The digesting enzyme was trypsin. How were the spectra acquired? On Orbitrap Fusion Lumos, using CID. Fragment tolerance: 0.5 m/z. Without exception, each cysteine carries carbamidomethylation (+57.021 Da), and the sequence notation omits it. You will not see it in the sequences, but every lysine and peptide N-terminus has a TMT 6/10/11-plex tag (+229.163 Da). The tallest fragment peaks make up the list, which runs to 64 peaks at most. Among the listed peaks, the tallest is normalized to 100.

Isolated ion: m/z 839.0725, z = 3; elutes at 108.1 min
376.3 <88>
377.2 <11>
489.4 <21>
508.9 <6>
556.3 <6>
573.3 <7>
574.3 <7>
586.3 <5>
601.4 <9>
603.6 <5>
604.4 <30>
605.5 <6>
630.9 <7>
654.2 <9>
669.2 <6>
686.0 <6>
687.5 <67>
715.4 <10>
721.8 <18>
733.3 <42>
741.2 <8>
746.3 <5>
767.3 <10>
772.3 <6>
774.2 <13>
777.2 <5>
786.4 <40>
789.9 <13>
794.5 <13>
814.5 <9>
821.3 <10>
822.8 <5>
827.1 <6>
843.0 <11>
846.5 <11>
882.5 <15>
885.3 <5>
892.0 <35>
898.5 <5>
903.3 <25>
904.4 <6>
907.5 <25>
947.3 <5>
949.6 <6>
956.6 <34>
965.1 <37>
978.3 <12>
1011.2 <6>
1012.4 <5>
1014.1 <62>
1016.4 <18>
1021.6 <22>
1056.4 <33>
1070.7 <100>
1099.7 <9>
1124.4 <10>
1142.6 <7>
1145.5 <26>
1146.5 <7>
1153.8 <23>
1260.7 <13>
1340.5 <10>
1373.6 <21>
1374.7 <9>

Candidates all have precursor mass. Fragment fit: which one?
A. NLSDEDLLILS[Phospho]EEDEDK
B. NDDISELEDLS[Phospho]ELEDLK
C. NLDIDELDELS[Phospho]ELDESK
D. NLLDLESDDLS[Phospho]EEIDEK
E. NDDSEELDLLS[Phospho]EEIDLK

Option: B; peptide: NDDISELEDLS[Phospho]ELEDLK. How many b and y ions match? 3 for A, 15 for B, 2 for C, 4 for D and 9 for E.

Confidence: secure, 99%
Marked peaks: y1 at 376.3 | y1 13C at 377.2 | y2 at 489.4 | b3-H2O at 556.3 | b8++ at 573.3 | y3-H2O at 586.3 | y3 at 604.4 | y3 13C at 605.5 | b9++ at 630.9 | b4-H2O at 669.2 | y9++ at 686.0 | b10++ or b4 at 687.5 | y4-H2O at 715.4 | b11-H3PO4++ at 721.8 | y4 at 733.3 | y10-H2O++ at 741.2 | b5 at 774.2 | b12-H3PO4++ at 786.4 | b13-H3PO4++ at 843.0 | y5 at 846.5 | b6-H2O at 885.3 | b13++ at 892.0 | b6 at 903.3 | b6 13C at 904.4 | b14-H3PO4++ at 907.5 | b14-H2O++ at 947.3 | b14++ at 956.6 | b15-H3PO4++ at 965.1 | b15++ at 1014.1 | b7 at 1016.4 | b16-H3PO4++ at 1021.6 | b16++ at 1070.7 | y7 at 1142.6 | b8 at 1145.5 | b8 13C at 1146.5 | b9 at 1260.7 | b10 at 1373.6 | b10 13C at 1374.7